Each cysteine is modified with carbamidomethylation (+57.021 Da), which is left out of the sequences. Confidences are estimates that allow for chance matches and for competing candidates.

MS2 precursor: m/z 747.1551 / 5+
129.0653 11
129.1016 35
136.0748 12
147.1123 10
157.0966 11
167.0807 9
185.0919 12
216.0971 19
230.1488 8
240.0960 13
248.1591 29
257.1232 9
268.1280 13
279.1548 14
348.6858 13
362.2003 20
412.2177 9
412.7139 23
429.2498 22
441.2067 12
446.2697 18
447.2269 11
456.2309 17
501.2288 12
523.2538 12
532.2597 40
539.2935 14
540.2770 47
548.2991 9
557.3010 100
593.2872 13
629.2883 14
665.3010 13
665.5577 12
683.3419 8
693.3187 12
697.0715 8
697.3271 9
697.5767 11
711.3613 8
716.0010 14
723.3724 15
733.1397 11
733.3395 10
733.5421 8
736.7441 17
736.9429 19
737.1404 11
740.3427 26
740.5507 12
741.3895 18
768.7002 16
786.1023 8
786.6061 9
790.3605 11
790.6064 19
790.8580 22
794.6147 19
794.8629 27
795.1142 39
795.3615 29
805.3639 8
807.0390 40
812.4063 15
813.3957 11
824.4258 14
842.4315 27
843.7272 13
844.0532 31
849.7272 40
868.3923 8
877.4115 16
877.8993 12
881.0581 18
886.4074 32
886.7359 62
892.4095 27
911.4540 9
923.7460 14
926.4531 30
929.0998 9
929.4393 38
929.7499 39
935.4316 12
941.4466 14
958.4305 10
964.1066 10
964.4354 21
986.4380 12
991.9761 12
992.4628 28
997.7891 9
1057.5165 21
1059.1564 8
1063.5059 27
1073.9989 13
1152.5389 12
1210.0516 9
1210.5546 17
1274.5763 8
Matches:
* KSNVQPSTSQQQDSAYTKEEMTTVHNTYSVNTK (prob. 99%)
Molecular formula: C155H247N45O60S | Calculated monoisotopic mass: 3730.7381 Da | Error: +0.3 ppm | Explained intensity: 54% | Backbone bonds with an ion: 20 of 32 | Organism: Caenorhabditis elegans | Neutral mass: 3730.739 Da | Order taken from the database: K1-V4, P6-S7, S9-Q10, S14-A15, E19-V24, S29-V30
Annotated peaks:
y_1-H2O	129.1016
Y immonium	136.0748
y_1	147.1123
int(PS-CO)	157.0966
int(PS-H2O)	167.0807
int(PS)	185.0919
int(SQ)	216.0971
y_2-H2O	230.1488
y_2	248.1591
int(QQ)	257.1232
b_5 2+	279.1548
y_3	362.2003
b_4-NH3	412.2177
b_8-H2O 2+	412.7139
b_4	429.2498
b_9-H2O 2+	456.2309
int(PSTSQ)	501.2288
y_9-H2O 2+	523.2538
y_9 2+	532.2597
b_5-H2O	539.2935
b_5-NH3	540.2770
y_5	548.2991
b_5	557.3010
b_11 2+	593.2872
int(PSTSQQ)	629.2883
y_6	711.3613
y_18 3+	716.0010
b_7-H2O	723.3724
b_7	741.3895
y_20 3+	768.7002
y_21 3+	807.0390
y_7	812.4063
b_8-H2O	824.4258
b_8	842.4315
y_22 3+	849.7272
y_15-H2O 2+	868.3923
y_15 2+	877.4115
y_23 3+	892.4095
b_9-H2O	911.4540
y_8	926.4531
y_16 2+	941.4466
y_25 3+	964.1066
y_25 3+ 13C	964.4354
y_17 2+	991.9761
y_26 3+	997.7891
b_10	1057.5165
y_28 3+	1059.1564
y_9	1063.5059
y_20 2+	1152.5389
y_21 2+	1210.0516
y_21 2+ 13C	1210.5546

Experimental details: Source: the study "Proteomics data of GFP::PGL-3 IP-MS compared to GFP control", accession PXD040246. organism=Caenorhabditis elegans. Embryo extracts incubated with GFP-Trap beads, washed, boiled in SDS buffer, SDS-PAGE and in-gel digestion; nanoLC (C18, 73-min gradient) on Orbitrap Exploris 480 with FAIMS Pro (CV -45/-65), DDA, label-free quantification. Sample details: material: embryos; treatment: heat stress (26 °C); extract: GFP-Trap immunoprecipitation. Digestion protease: trypsin. Mass spectrometer: Orbitrap Exploris 480. Fragmentation method: HCD.